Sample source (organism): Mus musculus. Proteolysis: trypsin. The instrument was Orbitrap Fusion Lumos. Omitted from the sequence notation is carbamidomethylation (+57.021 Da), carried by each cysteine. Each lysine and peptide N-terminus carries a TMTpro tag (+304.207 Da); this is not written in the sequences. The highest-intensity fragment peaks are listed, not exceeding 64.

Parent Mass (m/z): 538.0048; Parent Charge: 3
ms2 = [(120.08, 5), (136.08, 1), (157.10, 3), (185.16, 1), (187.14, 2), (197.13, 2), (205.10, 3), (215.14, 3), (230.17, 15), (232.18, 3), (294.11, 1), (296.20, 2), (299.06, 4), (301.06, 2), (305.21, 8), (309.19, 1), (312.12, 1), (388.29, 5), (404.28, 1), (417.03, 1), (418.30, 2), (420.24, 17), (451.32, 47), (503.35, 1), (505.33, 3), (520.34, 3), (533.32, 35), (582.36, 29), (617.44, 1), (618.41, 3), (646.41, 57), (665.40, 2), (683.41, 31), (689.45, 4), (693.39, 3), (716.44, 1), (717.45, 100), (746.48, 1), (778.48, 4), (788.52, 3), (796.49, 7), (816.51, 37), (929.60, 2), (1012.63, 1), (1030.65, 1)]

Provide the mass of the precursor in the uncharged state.
Evaluating 3 × (m/z − 1.00728) gives 1610.993 Da.

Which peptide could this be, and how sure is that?
DILAVLTMK - 99%

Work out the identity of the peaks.
187.14: int(LT-28) | 197.13: int(LT-18) | 215.14: int(LT) | 305.21: cleaved tag | 420.24: b1 | 451.32: y1 | 505.33: a2 | 533.32: b2 | 582.36: y2 | 618.41: a3 | 646.41: b3 | 665.40: y3-18 | 683.41: y3 | 689.45: a4 | 717.45: b4 | 778.48: y4-18 | 788.52: a5 | 796.49: y4 | 816.51: b5 | 929.60: b6 | 1012.63: b7-18 | 1030.65: b7

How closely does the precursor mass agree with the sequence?
Expected m/z 538.0048; deviation 0.0 ppm.

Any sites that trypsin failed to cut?
No site was missed.

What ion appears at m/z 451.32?
That peak, m/z 451.32, is y1: the last residue (K), charge 1+.

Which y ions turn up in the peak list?
y1, y2, y3 and y4.